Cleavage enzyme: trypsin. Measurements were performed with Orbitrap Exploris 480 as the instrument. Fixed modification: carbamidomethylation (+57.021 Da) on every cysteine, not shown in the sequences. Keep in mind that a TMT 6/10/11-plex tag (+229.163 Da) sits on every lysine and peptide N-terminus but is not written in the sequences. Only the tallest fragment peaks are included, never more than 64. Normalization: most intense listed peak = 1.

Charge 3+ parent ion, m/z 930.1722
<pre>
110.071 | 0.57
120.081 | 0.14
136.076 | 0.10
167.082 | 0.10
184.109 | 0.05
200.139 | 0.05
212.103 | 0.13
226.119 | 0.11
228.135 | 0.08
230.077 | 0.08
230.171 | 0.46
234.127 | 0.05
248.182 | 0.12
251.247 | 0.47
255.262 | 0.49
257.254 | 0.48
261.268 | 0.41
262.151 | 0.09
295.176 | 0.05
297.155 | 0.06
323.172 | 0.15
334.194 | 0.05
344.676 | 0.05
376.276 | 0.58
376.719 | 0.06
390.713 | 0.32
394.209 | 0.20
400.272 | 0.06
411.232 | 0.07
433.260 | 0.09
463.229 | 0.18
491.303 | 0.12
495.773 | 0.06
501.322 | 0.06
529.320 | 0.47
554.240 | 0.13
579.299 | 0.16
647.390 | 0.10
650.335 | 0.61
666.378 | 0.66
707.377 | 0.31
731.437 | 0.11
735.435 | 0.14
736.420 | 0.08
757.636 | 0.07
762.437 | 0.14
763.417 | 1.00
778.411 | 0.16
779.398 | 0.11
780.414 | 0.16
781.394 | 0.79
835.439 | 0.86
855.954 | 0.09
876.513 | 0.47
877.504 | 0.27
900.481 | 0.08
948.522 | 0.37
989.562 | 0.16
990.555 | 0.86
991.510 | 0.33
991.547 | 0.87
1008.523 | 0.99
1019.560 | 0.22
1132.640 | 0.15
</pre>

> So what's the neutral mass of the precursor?
Evaluating 3 × (m/z − 1.00728) gives 2787.495 Da.

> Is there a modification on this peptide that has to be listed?
Yes. Mods: deamidation on N1.

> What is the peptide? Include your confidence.
1) N[Deamidated]FSAIINPPQACILAIGASEDK	probable, 95%

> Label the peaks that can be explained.
120.08 imm. F; 230.17 cleaved tag; 297.16 internal PQA; 323.17 internal PPQ; 376.28 y(1); 394.21 internal PPQA; 491.30 y(2); 554.24 internal PPQAC; 579.30 b(3); 650.34 b(4); 707.38 y(4); 763.42 b(5); 778.41 y(5); 835.44 y(6); 876.51 b(6); 948.52 y(7); 990.56 b(7); 1019.56 y(8); 1132.64 y(9)